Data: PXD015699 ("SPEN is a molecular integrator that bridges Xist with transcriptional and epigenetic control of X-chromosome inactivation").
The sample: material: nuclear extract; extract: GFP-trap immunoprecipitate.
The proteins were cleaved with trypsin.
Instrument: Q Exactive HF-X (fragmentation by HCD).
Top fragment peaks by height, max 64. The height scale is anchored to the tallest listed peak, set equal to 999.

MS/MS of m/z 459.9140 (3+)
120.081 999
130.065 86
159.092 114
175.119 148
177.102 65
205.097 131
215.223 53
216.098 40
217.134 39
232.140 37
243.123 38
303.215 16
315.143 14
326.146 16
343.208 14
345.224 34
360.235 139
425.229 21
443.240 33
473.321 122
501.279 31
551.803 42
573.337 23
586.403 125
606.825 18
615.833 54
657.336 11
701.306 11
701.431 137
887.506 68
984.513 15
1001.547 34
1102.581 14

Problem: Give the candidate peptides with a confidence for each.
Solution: FGATNWDLIGRK
Est. probability: 0.99

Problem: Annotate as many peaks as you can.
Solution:
ion	m/z
F immonium	120.081
y(3)	360.235
y(6)	701.431
b(2)	205.097
y(5)	586.403
y(4)	473.321
W immonium	159.092
y(7)	887.506
a(2)	177.102
y(11)++	615.833
y(9)++	551.803
internal TN	216.098
y(8)	1001.547
y(8)++	501.279
y(11)-H2O++	606.825
y(2)	303.215
y(3)-NH3	343.208

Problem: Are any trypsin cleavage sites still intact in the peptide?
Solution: It contains 1, located after R11.

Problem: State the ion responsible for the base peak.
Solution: At m/z 120.081 the ion is F immonium, which denotes the immonium ion of phenylalanine.

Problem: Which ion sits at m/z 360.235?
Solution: m/z 360.235 is due to y(3), that is, the last 3 residues (GRK), charge 1+.